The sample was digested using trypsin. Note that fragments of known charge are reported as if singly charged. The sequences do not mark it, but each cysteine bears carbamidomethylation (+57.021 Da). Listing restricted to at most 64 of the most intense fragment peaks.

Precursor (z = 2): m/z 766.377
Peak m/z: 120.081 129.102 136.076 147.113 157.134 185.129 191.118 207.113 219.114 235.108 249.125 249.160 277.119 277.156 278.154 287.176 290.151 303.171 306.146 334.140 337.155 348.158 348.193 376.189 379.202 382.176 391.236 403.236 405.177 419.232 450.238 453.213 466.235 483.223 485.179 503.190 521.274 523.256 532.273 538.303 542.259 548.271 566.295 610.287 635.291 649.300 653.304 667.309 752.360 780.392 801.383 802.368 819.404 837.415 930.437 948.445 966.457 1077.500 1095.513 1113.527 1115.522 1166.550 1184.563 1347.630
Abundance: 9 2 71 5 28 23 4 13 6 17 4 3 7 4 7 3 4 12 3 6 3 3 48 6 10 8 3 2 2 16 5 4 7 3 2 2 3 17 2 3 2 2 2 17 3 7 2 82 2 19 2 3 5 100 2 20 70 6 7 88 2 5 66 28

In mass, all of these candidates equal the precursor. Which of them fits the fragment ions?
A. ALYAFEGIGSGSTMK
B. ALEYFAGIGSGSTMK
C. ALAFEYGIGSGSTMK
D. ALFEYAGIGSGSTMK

Option: A; peptide: ALYAFEGIGSGSTMK.

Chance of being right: 99%
Marked peaks: 147.113 is y1, 278.154 is y2, 379.202 is y3, 466.235 is y4, 523.256 is y5, 610.287 is y6, 667.309 is y7, 780.392 is y8, 837.415 is y9, 966.457 is y10, 1113.527 is y11, 1184.563 is y12, 1347.630 is y13, 185.129 is b2, 348.193 is b3, 419.232 is b4, 566.295 is b5, 752.360 is b7, 129.102 is y1-H2O, 649.300 is y7-H2O, 819.404 is y9-H2O, 948.445 is y10-H2O, 1095.513 is y11-H2O, 1166.550 is y12-H2O, 157.134 is a2, 391.236 is a4, 538.303 is a5, 191.118 is int AF-CO, 207.113 is int YA-CO, 219.114 is int AF, 235.108 is int YA, 249.125 is int FE-CO, 249.160 is int LY-CO, 277.119 is int FE, 277.156 is int LY, 334.140 is int FEG, 348.158 is int AFE, 382.176 is int YAF, 405.177 is int AFEG, 120.081 is immonium F, 136.076 is immonium Y